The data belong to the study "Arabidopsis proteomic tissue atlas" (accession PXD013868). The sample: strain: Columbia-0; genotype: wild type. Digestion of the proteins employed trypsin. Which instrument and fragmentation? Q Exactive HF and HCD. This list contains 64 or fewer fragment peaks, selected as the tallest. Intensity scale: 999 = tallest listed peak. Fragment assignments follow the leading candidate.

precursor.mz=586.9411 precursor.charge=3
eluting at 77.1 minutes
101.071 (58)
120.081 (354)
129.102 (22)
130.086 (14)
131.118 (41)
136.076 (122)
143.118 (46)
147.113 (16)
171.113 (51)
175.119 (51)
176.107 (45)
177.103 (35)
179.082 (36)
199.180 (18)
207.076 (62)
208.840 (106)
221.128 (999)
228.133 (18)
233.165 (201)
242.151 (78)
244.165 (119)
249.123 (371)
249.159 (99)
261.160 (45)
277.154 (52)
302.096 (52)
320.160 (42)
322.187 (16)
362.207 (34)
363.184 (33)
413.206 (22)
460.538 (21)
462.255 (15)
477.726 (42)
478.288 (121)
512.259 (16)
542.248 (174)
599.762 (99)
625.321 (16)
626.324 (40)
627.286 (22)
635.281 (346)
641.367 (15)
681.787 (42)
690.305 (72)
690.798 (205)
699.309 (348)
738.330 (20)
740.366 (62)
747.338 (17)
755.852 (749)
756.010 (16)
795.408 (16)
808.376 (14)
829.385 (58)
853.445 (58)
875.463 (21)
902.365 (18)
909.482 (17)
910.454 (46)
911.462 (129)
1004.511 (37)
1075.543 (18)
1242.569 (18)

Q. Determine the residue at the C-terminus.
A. R (arginine).

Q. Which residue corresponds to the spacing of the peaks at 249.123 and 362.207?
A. The peaks are 113.084 apart, matching leucine or isoleucine (L/I) with residue mass 113.084.

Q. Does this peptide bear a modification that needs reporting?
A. No, none.

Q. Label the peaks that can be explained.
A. 101.071 [imm(Q)] | 120.081 [imm(F)] | 175.119 [y1] | 221.128 [a2] | 233.165 [int(FL-CO)] | 242.151 [int(LQ)] | 249.123 [b2] | 261.160 [int(FL)] | 322.187 [y2] | 362.207 [b3] | 413.206 [y6++] | 477.726 [y7++] | 478.288 [y3] | 542.248 [y8++] | 599.762 [y9++] | 635.281 [y10++] | 690.305 [y11-H2O++] | 690.798 [y11-NH3++] | 699.309 [y11++] | 747.338 [y12-NH3++] | 755.852 [y12++] | 808.376 [y6-NH3] | 829.385 [y13++]

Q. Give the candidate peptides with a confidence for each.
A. TFLQADEETMDRFR
Confidence: high, 99%
Probably co-isolated: VAEYAFLYAK (2+), giving 147.113 [y1] | 171.113 [b2] | 641.367 [y5] | 875.463 [y7] | 1004.511 [y8] | 1075.543 [y9]